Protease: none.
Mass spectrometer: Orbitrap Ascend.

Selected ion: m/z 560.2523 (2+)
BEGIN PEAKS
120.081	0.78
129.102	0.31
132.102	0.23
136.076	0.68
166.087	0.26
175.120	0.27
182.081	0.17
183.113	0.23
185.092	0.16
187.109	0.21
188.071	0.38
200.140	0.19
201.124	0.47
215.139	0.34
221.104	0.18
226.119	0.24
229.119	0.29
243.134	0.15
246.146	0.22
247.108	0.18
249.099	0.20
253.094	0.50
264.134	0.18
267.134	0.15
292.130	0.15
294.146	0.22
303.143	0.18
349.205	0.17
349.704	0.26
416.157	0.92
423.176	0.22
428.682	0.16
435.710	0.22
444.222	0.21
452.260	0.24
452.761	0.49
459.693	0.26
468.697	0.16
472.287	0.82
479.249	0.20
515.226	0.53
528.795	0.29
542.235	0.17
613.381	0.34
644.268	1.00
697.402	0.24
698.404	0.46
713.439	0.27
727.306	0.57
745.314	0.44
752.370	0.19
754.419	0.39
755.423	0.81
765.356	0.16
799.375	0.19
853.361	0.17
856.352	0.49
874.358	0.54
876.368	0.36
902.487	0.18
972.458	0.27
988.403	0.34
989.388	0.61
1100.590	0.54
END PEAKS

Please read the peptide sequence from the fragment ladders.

Precursor m/z 560.2523 at 2+ works out to 1118.490 Da neutral mass.

b-ion ladder, read starting at the N-terminus, from a single proton (1.007):
b2 253.094: +252.087 = a gap, perhaps D + H
b3 416.157: +163.063 = Y
b4 515.226: +99.069 = V
b5 644.268: +129.042 = E
b6 745.314: +101.046 = T
b7 874.358: +129.044 = E
b8 988.403: +114.045 = N
The last b ion falls 113.08 short of MH+ minus water, which corresponds to L/I

Partial sequence: [gap 252.087]YVETENL. I and L are not distinguished.

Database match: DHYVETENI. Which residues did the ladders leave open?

252.087: DH, 252.086 by calculation
Its calculated mass is 1118.488 Da, and the precursor gives 1118.490.

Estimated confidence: secure
Fragment ions: 132.102 = y1 | 136.076 = immonium Y | 229.119 = y2-NH3 | 246.146 = y2 | 253.094 = b2 | 416.157 = b3 | 428.682 = b7-H2O²⁺ | 515.226 = b4 | 644.268 = b5 | 727.306 = b6-H2O | 745.314 = b6 | 856.352 = b7-H2O | 874.358 = b7 | 988.403 = b8